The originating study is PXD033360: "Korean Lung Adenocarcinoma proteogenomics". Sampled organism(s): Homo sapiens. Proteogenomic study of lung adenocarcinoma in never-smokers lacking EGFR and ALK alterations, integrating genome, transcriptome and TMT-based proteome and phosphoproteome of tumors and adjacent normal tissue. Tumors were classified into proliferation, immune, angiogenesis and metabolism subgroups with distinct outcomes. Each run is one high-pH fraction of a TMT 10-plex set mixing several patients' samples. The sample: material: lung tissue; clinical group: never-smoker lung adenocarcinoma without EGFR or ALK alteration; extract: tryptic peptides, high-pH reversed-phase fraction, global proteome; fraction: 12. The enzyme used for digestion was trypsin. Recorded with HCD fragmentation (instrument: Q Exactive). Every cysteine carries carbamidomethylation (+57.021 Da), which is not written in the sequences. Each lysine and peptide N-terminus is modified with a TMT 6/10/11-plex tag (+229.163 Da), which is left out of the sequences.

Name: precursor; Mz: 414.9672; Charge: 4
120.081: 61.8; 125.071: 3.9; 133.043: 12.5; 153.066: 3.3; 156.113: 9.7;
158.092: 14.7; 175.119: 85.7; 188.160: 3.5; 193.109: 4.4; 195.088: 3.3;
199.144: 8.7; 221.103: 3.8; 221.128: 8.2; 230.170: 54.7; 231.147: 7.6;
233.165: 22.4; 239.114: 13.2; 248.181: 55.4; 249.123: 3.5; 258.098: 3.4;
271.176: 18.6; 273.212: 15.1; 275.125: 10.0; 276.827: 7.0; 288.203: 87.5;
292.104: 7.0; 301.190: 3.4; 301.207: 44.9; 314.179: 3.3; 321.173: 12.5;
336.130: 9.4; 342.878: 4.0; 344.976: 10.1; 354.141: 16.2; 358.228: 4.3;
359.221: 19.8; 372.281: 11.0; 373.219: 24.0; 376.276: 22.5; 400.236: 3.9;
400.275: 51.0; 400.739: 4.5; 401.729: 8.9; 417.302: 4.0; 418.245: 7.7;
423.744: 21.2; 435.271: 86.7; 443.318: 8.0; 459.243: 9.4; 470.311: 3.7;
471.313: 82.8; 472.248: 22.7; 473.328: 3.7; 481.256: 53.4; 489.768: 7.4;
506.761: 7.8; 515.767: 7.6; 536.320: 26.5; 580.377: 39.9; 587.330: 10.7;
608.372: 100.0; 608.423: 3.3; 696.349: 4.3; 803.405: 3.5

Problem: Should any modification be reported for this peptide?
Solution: The answer is no.

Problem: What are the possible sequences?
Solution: AVAHHTDCTFIR
Confidence: 99%
Also possible: none close

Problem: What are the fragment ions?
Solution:
- imm F, 120.081
- imm C(cam), 133.043
- y1-NH3, 158.092
- y1, 175.119
- internal-HT-H2O, 221.103
- internal-TF-CO, 221.128
- cleaved tag, 230.170
- internal-HT, 239.114
- internal-TF, 249.123
- y2-NH3, 271.176
- a1, 273.212
- internal-HH, 275.125
- y2, 288.203
- b1, 301.207
- b7+++, 321.173
- internal-HTD-H2O, 336.130
- internal-HTD, 354.141
- a2, 372.281
- b5++, 373.219
- b2, 400.275
- y3-NH3, 418.245
- b6++, 423.744
- y3, 435.271
- a3, 443.318
- b3, 471.313
- b7-H2O++, 472.248
- b7++, 481.256
- y4, 536.320
- a4, 580.377
- b4, 608.372
- y5, 696.349